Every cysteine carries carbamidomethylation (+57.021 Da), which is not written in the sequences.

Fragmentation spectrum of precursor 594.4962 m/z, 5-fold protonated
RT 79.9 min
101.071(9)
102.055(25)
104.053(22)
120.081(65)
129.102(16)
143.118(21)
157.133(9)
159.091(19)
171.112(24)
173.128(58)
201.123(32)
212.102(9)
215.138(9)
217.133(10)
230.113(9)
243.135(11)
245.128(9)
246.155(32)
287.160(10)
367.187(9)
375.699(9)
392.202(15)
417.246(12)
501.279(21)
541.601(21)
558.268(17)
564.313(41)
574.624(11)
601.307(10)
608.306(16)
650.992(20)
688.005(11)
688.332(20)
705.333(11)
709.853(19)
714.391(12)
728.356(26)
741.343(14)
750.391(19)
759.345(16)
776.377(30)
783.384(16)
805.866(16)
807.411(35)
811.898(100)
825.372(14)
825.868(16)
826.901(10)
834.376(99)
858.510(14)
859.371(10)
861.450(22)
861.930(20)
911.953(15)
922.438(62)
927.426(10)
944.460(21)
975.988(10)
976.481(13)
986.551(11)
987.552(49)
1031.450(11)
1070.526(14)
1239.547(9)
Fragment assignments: y14^2 (811.898), immonium F (120.081), y2 (246.155), b7 (776.377), immonium E (102.055), b2 (171.112), a2 (143.118), y14^3 (541.601), y18^3 (650.992), y12^2 (709.853), b5 (558.268), y16^3 (608.306), b7-NH3 (759.345), y13^2 (783.384), y16^2 (911.953), y18^2 13C (976.481), y15^3 (574.624), b6 (705.333), y8 (927.426), y18^2 (975.988), internal GAT (230.113), internal GAT-H2O (212.102)
Call: AVCNLFALEGATVGFTYVKGHEDKDAR 90%
Monoisotopic mass: 2967.4549 Da
Cleavages seen: 12 of 26
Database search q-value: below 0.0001
Neutral mass: 2967.445 Da

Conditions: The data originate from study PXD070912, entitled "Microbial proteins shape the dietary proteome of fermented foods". The sample: material: tempeh; extract: SDS lysate, S-Trap tryptic peptides. The digesting enzyme was trypsin. The measurements used Orbitrap Exploris 480 as the mass spectrometer and HCD for fragmentation.